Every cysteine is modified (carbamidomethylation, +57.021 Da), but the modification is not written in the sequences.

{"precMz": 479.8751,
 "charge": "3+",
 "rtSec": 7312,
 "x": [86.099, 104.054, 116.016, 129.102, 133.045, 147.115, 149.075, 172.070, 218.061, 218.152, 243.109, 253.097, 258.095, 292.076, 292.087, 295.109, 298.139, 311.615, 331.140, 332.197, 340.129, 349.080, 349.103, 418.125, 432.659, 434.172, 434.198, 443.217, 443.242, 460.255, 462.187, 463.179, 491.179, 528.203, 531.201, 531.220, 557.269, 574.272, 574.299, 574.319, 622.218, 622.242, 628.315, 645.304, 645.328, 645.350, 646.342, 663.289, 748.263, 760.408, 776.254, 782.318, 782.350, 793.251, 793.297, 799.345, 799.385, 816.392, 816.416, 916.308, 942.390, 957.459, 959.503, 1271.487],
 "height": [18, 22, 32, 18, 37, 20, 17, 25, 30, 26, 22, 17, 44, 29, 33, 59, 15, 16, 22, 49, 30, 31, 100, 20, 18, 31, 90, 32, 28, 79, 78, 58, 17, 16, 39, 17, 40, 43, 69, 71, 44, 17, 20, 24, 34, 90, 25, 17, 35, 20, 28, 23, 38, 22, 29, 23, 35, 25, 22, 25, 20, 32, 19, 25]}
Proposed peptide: MCGLCGNANQNAK
Reliability: near certain
PTMs: only the fixed ones | Precursor error: +5.3 ppm | Explained intensity: 44% | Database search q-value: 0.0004 | Order not shown by the fragments: M1-C2, G6-N7
Ions assigned: 86.10 imm. L/I, 104.05 imm. M, 129.10 y1-H2O+, 133.05 imm. C(cam), 147.12 y1+, 218.15 y2+, 243.11 GNA internal, 292.08 b2+, 332.20 y3+, 349.10 b3+, 434.20 a4+, 460.26 y4+, 462.19 b4+, 491.18 CGLC internal, 557.27 y5-NH3+, 574.30 y5+, 622.22 b5+, 628.32 y6-NH3+, 645.33 y6+, 646.34 y6+ isotope, 776.25 b7-NH3+, 793.30 b7+, 799.39 y8-NH3+, 816.39 y8+

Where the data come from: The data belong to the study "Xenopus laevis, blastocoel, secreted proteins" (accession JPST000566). This sample is of Xenopus laevis origin. NanoLC-MS/MS with miniaturized spray columns on Orbitrap Fusion Lumos, TripleTOF 5600 or Q Exactive. Digest: trypsin.